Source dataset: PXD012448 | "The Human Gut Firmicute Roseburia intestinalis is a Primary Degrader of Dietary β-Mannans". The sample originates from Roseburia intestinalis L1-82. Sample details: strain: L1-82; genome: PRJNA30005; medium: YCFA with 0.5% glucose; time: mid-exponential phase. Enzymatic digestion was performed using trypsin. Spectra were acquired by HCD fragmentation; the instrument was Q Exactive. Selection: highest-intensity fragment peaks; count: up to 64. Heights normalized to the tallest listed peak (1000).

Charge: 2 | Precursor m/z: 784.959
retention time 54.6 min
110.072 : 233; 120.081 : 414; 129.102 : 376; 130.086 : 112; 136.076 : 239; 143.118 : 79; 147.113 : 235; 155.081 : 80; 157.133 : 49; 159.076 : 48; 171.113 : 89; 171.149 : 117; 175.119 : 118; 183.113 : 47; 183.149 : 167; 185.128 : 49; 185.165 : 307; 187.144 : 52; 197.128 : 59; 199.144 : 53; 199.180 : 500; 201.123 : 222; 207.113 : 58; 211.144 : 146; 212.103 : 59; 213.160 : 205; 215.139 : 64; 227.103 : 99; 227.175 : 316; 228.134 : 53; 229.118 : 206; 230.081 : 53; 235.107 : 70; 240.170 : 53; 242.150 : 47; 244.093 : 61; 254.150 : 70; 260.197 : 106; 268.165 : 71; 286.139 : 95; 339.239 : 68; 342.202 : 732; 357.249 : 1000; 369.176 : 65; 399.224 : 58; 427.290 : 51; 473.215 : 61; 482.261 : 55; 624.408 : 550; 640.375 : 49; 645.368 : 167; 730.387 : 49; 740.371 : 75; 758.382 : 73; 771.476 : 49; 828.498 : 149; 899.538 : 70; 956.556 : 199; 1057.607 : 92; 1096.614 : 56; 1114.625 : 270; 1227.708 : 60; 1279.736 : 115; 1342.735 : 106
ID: ILDLGTGAGFPGIPLK
P(correct): 0.99
Calculated monoisotopic mass: 1567.8974 Da
Explained intensity: 69%
Bonds covered: 12 of 15
From protein: Ribosomal RNA small subunit methyltransferase G (rsmG, C7GCL4)
Location: 79-94
Organism: Roseburia intestinalis
Neutral mass: 1567.903 Da
Stretches of unproven order: P11-I13
Identified fragments:
110.072 : 233 none; 120.081 : 414 F immonium; 129.102 : 376 y1-H2O; 130.086 : 112 y1-NH3; 136.076 : 239 none; 143.118 : 79 internal-LG-CO; 147.113 : 235 y1; 155.081 : 80 internal-PG; 157.133 : 49 none; 159.076 : 48 internal-GT; 171.113 : 89 internal-LG; 171.149 : 117 none; 175.119 : 118 none; 183.113 : 47 none; 183.149 : 167 internal-IP-CO; 185.128 : 49 none; 185.165 : 307 none; 187.144 : 52 none; 197.128 : 59 none; 199.144 : 53 none; 199.180 : 500 a2; 201.123 : 222 internal-LD-CO; 207.113 : 58 none; 211.144 : 146 internal-IP; 212.103 : 59 none; 213.160 : 205 none; 215.139 : 64 none; 227.103 : 99 none; 227.175 : 316 b2; 228.134 : 53 none; 229.118 : 206 internal-LD; 230.081 : 53 none; 235.107 : 70 none; 240.170 : 53 none; 242.150 : 47 none; 244.093 : 61 none; 254.150 : 70 none; 260.197 : 106 y2; 268.165 : 71 internal-PGI; 286.139 : 95 internal-DLG; 339.239 : 68 y3-H2O; 342.202 : 732 b3; 357.249 : 1000 y3; 369.176 : 65 none; 399.224 : 58 internal-LDLG; 427.290 : 51 none; 473.215 : 61 none; 482.261 : 55 none; 624.408 : 550 y6; 640.375 : 49 none; 645.368 : 167 none; 730.387 : 49 none; 740.371 : 75 none; 758.382 : 73 none; 771.476 : 49 y7; 828.498 : 149 y8; 899.538 : 70 y9; 956.556 : 199 y10; 1057.607 : 92 y11; 1096.614 : 56 y12-H2O; 1114.625 : 270 y12; 1227.708 : 60 y13; 1279.736 : 115 none; 1342.735 : 106 y14